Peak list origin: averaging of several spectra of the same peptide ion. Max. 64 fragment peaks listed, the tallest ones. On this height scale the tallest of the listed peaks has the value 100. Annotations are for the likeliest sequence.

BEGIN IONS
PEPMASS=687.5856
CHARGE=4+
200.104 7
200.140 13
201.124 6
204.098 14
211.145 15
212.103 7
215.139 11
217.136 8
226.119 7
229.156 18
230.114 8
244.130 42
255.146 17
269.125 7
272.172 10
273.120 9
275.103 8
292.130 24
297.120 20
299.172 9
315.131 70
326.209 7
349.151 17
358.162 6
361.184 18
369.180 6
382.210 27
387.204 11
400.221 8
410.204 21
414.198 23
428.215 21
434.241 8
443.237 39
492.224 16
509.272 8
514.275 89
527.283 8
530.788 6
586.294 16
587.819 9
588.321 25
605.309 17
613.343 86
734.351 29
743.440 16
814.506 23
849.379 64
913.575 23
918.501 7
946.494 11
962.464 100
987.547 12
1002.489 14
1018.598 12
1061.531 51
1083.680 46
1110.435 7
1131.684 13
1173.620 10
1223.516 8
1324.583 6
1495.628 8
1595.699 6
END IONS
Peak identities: 272.172: y2 +PR; 443.237: y4 +GN; 514.275: y5 +A; 613.343: y6 +V; 315.131: b4; 428.215: b5 +I; 527.283: b6 +V; 255.146: y2-NH3; 297.120: b4-H2O; 410.204: b5-H2O; 509.272: b6-H2O; 230.114: a3; 400.221: a5; 269.125: internal GNP; 273.120: internal TGN; 299.172: internal AGGI
Leading candidate: EAGGIVSDFTGGHNYMLTGNIVAGNPR
Confidence: 0.90
Chemical formula: C118H183N35O39S
Monoisotopic mass: 2746.3133 Da
Share of listed intensity explained: 33%
Backbone bonds with an ion: 7 of 26
Protein match: Nus factor SuhB (suhB, P0ADG4)
Location: 222-248
Residues whose order the peaks leave open: E1-G4, S7-I21, G24-N25, P26-R27

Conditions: Sample from Escherichia coli. Fragmentation mode: HCD.